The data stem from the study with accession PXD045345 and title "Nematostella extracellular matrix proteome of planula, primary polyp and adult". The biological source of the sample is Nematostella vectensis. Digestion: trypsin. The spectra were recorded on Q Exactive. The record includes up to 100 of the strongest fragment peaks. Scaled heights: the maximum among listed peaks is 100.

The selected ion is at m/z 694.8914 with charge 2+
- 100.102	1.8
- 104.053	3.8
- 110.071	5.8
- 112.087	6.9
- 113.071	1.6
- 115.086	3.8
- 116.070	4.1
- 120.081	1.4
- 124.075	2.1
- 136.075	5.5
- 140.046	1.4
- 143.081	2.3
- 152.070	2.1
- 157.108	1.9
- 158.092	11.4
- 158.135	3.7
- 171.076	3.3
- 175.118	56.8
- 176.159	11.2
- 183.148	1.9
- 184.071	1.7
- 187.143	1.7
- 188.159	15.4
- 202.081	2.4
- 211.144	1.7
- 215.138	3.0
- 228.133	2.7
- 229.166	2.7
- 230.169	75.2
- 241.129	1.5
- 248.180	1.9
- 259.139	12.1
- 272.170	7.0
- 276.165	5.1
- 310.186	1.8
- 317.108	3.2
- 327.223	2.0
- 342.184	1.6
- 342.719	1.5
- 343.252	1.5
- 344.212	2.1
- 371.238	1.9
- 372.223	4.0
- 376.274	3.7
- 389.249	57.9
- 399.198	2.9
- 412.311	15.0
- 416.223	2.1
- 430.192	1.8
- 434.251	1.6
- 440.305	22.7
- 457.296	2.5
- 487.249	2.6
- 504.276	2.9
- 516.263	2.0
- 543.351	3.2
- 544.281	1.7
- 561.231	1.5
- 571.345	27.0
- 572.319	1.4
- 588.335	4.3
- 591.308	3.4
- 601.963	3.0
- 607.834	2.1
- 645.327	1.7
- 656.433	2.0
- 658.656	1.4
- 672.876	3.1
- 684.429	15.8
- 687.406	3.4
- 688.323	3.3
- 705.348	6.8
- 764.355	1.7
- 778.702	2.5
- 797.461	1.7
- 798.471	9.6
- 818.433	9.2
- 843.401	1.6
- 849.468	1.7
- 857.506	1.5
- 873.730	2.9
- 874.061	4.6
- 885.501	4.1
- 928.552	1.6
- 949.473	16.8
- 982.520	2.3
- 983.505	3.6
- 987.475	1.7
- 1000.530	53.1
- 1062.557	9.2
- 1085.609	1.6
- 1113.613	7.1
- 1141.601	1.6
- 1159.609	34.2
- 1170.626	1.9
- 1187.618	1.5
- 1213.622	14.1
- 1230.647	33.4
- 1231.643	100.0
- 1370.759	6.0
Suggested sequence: (+229.16)-PIMLNSDLTR, probability 99%
Formula: C57[13C]4H106N15[15N]O18S
Theoretical neutral mass: 1387.7696 Da
Intensity explained: 58%
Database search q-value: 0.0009
Protein match: Large ribosomal subunit protein uL4 C-terminal domain-containing protein (NEMVEDRAFT_v1g237610, A7SZ61)
Location: 280-289
Measured neutral mass: 1387.768 Da
Order taken from the database: none
What each peak is: 104.053 Imm-M, 112.087 Imm-R-NH3, 157.108 y1-H2O, 158.092 y1-NH3, 175.118 y1, 184.071 int. NS-H2O, 187.143 int. LT-CO, 202.081 int. NS, 215.138 int. LT, 228.133 int. LN, 230.169 tag ion, 259.139 y2-NH3, 276.165 y2, 317.108 int. NSD, 327.223 b1, 371.238 y3-H2O, 372.223 y3-NH3, 389.249 y3, 412.311 a2, 430.192 int. LNSD, 440.305 b2, 487.249 y4-NH3, 504.276 y4, 543.351 a3, 571.345 b3, 591.308 y5, 656.433 a4, 684.429 b4, 688.323 y6-NH3, 705.348 y6, 798.471 b5, 818.433 y7, 857.506 a6, 885.501 b6, 949.473 y8, 982.520 b7-H2O, 983.505 b7-NH3, 1000.530 b7, 1062.557 y9, 1113.613 b8